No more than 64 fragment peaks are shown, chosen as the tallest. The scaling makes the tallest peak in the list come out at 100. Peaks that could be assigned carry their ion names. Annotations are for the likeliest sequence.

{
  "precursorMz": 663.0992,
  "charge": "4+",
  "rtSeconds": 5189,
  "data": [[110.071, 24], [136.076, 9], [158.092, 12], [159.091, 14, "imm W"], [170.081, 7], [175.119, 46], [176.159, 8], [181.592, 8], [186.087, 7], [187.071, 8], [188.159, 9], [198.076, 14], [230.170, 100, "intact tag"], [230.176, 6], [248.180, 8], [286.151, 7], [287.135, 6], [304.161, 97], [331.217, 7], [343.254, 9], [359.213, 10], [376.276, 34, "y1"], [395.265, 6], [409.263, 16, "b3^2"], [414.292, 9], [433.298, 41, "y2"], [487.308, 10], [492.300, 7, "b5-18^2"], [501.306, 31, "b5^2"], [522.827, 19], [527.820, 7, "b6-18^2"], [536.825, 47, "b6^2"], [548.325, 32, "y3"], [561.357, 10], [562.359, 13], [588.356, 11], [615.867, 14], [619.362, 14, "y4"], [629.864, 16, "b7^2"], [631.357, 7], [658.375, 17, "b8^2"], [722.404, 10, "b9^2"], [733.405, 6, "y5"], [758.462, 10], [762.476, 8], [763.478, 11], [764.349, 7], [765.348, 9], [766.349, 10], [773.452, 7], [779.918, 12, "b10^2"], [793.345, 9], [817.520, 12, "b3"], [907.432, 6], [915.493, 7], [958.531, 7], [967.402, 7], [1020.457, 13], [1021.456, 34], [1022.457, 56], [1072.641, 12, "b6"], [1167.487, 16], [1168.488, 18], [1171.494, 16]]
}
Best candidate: (+229.16)-K(+229.16)TEPSAWGQDTGEANAN(+0.98)GK(+229.16) [very strong, 99%]
Modified residues: a TMT 6/10/11-plex tag on the N-terminus, a TMT 6/10/11-plex tag on K1, deamidation on N17 and a TMT 6/10/11-plex tag on K19; Error: +1.0 ppm; Explained intensity: 40%; Backbone bonds with an ion: 12 of 18; Measured neutral mass: 2648.368 Da; Order not fixed by the main ion series: K1-E3, P4-S5, T11-A14

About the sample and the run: The biological material was derived from Sus scrofa domesticus. Digest: trypsin. Mass spectrometer Orbitrap Fusion Lumos, fragmentation HCD.